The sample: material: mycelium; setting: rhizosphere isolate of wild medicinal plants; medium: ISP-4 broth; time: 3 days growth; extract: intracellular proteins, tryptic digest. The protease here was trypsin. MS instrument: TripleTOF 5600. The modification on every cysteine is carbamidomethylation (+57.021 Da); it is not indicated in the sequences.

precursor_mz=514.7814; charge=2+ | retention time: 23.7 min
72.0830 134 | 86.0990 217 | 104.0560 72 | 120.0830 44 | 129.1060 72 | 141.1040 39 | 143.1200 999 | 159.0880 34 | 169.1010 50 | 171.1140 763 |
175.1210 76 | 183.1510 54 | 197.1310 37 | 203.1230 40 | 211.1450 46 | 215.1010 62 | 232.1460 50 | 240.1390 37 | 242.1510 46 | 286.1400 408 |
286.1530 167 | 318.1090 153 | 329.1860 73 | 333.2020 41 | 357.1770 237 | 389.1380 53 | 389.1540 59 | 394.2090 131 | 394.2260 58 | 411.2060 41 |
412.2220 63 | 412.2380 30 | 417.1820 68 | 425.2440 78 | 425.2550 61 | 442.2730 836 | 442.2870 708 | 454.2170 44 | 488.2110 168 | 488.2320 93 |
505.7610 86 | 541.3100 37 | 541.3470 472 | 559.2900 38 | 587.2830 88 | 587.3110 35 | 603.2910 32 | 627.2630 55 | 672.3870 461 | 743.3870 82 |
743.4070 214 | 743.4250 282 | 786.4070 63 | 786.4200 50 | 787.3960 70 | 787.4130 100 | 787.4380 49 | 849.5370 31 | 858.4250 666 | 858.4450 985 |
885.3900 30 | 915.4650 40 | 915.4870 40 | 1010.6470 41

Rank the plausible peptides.
AVDAMVPIGR
Conf.: firm
Runners-up: none

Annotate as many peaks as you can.
72.0830 imm. V | 86.0990 imm. L/I | 143.1200 a2 | 171.1140 b2 | 175.1210 y1 | 183.1510 internal PI-CO | 211.1450 internal PI | 215.1010 internal VD | 286.1400 b3 | 357.1770 b4 | 417.1820 internal VDAM | 425.2550 y4-NH3 | 442.2730 y4 | 488.2110 b5 | 541.3470 y5 | 559.2900 a6 | 587.2830 b6 | 672.3870 y6 | 743.4250 y7 | 858.4450 y8

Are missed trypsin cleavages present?
There are none.

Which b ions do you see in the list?
b2, b3, b4, b5 and b6.

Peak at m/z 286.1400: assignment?
m/z 286.1400 is b3: the first 3 residues (AVD), charge 1+.